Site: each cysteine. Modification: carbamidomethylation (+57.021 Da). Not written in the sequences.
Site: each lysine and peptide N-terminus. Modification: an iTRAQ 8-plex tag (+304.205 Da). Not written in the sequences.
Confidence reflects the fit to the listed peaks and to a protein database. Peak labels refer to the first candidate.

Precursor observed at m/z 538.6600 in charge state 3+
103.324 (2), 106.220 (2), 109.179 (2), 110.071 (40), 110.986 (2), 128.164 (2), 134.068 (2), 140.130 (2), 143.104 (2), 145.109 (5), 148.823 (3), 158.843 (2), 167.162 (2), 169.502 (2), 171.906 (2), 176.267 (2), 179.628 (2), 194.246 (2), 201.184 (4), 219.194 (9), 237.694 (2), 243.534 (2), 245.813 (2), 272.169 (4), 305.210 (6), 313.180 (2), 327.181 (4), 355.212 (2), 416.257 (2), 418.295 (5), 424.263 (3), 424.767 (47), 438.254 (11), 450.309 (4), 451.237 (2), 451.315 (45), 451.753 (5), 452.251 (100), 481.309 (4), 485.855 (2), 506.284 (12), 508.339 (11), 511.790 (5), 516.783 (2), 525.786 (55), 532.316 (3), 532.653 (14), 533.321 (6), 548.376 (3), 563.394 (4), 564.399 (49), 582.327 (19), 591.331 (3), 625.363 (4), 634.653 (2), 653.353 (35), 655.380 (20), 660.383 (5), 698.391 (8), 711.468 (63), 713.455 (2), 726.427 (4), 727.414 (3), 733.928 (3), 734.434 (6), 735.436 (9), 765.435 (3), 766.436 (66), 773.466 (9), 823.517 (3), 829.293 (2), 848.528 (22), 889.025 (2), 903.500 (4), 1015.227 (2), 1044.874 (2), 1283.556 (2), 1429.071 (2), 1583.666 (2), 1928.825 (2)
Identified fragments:
- immonium H, 110.071
- whole tag, 305.210
- y4-NH3++, 416.257
- y4++, 424.767
- y1+, 451.315
- b5++, 452.251
- y5++, 481.309
- b2+, 506.284
- b6-H2O++, 516.783
- b6++, 525.786
- p-H2O+++, 532.653
- y2+, 564.399
- b7++, 582.327
- a3+, 625.363
- b3+, 653.353
- y3+, 711.468
- b4+, 766.436
- y4+, 848.528
- b5+, 903.500
Top hit: SNFLHFLK 0.99
PTMs: only the fixed ones
Chemical formula: C63[13C]14H120N18[15N]2O17
Monoisotopic mass: 1612.9551 Da
Share of listed intensity explained: 72%
Bonds covered: 6 of 7
Protein: Ribosomal protein S10 (rps10, F1DGN3)
Protein's organism: Phaeodactylum tricornutum

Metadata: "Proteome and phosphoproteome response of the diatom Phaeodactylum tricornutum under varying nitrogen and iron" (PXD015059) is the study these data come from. The sample material stems from Phaeodactylum tricornutum. Experimental condition: material: cells. The peptides result from digestion with trypsin. Run on LTQ Orbitrap Velos.